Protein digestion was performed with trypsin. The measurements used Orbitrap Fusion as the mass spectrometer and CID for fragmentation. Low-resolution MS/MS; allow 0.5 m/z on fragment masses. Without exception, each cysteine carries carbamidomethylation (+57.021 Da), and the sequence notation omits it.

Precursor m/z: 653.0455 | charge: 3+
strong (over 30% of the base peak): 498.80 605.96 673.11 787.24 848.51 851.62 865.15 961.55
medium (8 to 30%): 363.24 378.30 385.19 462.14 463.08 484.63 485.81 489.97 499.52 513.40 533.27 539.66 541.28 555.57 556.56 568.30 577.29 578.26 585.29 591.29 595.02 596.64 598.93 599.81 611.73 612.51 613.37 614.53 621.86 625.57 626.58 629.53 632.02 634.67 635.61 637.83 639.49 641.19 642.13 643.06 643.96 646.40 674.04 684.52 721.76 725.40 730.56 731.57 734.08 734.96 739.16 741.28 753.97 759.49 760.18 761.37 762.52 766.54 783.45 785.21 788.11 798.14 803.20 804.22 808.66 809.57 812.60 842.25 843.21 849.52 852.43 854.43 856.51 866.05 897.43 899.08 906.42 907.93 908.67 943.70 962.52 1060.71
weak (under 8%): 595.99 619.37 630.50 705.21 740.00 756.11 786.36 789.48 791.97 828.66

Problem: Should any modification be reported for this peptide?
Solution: Modifications to report: none.

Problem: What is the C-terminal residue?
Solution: Lysine, K.

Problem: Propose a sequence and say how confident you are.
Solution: AAIEIDRKVLSDLAVSEK
Confidence in the match: high

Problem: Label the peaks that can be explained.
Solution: 363.24 [y3]; 462.14 [y4]; 533.27 [y5]; 646.40 [y6]; 761.37 [y7]; 848.51 [y8]; 961.55 [y9]; 1060.71 [y10]; 595.02 [y11^2+]; 673.11 [y12^2+]; 730.56 [y13^2+]; 787.24 [y14^2+]; 851.62 [y15^2+]; 605.96 [y16^3+]; 943.70 [y17^2+]; 613.37 [b6]; 897.43 [b8]; 498.80 [b9^2+]; 798.14 [b15^2+]; 385.19 [b4 or b7^2+]; 762.52 [y7 isotope]; 849.52 [y8 isotope]; 962.52 [y9 isotope]

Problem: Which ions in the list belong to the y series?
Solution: y3, y4, y5, y6, y7, y8, y9, y10, y11, y12, y13, y14, y15, y16 and y17.

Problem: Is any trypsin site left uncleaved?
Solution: Missed after R7 and K8; count 2.

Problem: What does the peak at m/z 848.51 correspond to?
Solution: m/z 848.51, ion y8, the last 8 residues (SDLAVSEK), charge 1+.

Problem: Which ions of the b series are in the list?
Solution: b6, b8, b9 and b15.